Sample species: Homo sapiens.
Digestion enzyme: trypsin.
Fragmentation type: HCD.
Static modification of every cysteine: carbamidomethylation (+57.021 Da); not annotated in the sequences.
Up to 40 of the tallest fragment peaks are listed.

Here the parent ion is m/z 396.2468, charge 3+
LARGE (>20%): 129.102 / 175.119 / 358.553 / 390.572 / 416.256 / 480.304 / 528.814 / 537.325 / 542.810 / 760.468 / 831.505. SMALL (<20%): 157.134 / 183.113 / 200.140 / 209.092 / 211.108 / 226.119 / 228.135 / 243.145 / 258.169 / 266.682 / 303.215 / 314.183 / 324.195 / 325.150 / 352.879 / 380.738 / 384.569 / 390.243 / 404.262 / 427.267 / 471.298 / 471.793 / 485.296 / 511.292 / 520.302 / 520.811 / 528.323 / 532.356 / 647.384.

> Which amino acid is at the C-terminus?
It is arginine (R).

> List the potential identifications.
INKALDKTKR
How sure: almost certain

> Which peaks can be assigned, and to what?
* 175.12 = y1
* 200.14 = a2
* 211.11 = b2-NH3
* 228.14 = b2
* 243.15 = internal NK
* 258.17 = y4-NH3^2
* 266.68 = y4^2
* 303.22 = y2
* 314.18 = internal NKA
* 324.20 = y5^2
* 358.55 = y9^3
* 380.74 = y6^2
* 390.24 = prec-H2O^3
* 390.57 = prec-NH3^3
* 404.26 = y3
* 416.26 = y7^2
* 427.27 = b4
* 471.30 = y8-H2O^2
* 471.79 = y8-NH3^2
* 480.30 = y8^2
* 528.32 = y9-H2O^2
* 528.81 = y9-NH3^2
* 532.36 = y4
* 537.33 = y9^2
* 647.38 = y5
* 760.47 = y6
* 831.51 = y7